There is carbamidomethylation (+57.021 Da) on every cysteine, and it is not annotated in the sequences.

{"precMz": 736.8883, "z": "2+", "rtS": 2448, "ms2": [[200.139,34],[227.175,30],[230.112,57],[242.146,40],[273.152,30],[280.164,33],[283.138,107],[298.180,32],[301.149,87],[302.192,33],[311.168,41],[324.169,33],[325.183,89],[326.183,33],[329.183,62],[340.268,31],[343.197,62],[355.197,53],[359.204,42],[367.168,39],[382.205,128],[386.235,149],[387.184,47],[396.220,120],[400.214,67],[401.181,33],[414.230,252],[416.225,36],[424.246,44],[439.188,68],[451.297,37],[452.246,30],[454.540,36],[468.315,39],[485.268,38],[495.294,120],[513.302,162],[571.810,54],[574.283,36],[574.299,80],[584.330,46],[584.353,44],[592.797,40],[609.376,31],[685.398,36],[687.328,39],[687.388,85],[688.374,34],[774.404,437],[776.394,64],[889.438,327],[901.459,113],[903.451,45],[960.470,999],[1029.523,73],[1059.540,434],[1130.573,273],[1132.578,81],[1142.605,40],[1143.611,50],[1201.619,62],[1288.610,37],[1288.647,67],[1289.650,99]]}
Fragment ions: 359.204 is y3 | 574.299 is y5 | 687.388 is y6 | 774.404 is y7 | 889.438 is y8 | 960.470 is y9 | 1059.540 is y10 | 1130.573 is y11 | 1288.647 is y13 | 343.197 is b4 | 414.230 is b5 | 513.302 is b6 | 584.330 is b7 | 1201.619 is b13 | 592.797 is y12-17^2 | 325.183 is b4-18 | 396.220 is b5-18 | 495.294 is b6-18 | 230.112 is int SAA | 311.168 is int LTN-18 | 329.183 is int LTN | 387.184 is int ADSL | 1289.650 is y13 iso1
Candidate: ALSAAVADSLTNSPR
Confidence in the match: very strong, 99%
Alternative assignments: nothing close
Mods: none; Monoisotopic mass: 1471.7631 Da; Mass error: -0.7 ppm; Intensity explained: 66%; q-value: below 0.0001; Protein match: Genetic suppressor element 1 (GSE1, Q14687); Order not shown by the fragments: A1-L2, S3-A4, T11-N12, P14-R15

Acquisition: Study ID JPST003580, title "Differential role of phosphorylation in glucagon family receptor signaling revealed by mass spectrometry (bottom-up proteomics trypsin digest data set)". The sample was taken from Homo sapiens. The sample: strain: FreeStyle 293-F; material: cells; treatment: glucagon (1-29); dose: 1 µM; time: 10 min. The proteins had been digested by trypsin.